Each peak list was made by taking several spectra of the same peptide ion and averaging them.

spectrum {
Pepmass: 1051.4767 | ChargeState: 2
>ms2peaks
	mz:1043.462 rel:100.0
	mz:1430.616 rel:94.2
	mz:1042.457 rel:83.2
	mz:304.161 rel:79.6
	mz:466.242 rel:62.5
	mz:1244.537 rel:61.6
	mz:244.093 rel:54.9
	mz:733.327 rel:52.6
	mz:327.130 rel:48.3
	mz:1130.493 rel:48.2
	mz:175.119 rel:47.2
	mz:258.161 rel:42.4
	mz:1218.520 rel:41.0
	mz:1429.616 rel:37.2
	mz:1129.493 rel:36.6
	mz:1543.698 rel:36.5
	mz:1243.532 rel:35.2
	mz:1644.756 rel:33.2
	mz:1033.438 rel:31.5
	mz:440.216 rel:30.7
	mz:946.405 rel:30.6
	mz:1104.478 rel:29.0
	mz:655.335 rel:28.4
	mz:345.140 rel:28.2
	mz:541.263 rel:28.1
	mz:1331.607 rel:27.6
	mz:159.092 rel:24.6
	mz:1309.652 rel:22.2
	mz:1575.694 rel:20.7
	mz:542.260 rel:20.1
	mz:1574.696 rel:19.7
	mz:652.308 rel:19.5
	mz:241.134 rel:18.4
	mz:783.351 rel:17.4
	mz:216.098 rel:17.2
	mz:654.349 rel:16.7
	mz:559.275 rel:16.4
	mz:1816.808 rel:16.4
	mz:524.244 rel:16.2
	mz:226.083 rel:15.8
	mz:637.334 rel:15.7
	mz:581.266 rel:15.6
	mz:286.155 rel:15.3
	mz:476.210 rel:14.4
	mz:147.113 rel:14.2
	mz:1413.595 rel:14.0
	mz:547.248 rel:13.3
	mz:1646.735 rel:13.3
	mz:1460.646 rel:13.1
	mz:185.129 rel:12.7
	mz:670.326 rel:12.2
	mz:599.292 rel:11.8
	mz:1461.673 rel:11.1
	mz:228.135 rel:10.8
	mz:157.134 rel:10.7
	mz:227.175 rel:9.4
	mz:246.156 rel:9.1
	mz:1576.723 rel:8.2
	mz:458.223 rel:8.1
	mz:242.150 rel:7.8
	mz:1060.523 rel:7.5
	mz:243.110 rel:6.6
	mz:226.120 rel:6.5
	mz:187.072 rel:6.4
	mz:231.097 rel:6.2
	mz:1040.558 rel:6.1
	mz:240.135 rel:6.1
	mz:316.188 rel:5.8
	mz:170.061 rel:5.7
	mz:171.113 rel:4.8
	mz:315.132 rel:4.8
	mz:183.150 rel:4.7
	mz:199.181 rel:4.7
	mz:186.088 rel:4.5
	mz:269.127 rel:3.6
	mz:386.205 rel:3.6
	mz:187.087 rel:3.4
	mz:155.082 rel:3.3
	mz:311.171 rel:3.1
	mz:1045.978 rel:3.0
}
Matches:
* NETLTLWN[Deamidated]SPPDWAGDER (very strong)
PTMs: deamidation on N8; Theoretical neutral mass: 2100.9389 Da; Intensity explained: 59%; Backbone bonds with an ion: 13 of 17; Residues whose order the peaks leave open: N1-E2, P10-D12, G15-D16
Fragment ions: 159.092 imm W, 175.119 y1, 216.098 a2, 226.083 b2-H2O, 231.097 internal ET, 244.093 b2, 286.155 y2-H2O, 304.161 y2, 316.188 internal TLT, 327.130 b3-H2O, 345.140 b3, 440.216 b4-H2O, 458.223 b4, 476.210 y4, 541.263 b5-H2O, 542.260 b5-H2O isotope, 547.248 y5, 559.275 b5, 654.349 b6-H2O, 655.335 b6-NH3, 733.327 y6, 1042.457 y9, 1043.462 b9-NH3, 1129.493 y10, 1130.493 y10 isotope, 1244.537 y11, 1413.595 y12-NH3, 1430.616 y12, 1543.698 y13, 1644.756 y14

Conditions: Source organism: Escherichia coli. Precursor fragmentation: HCD.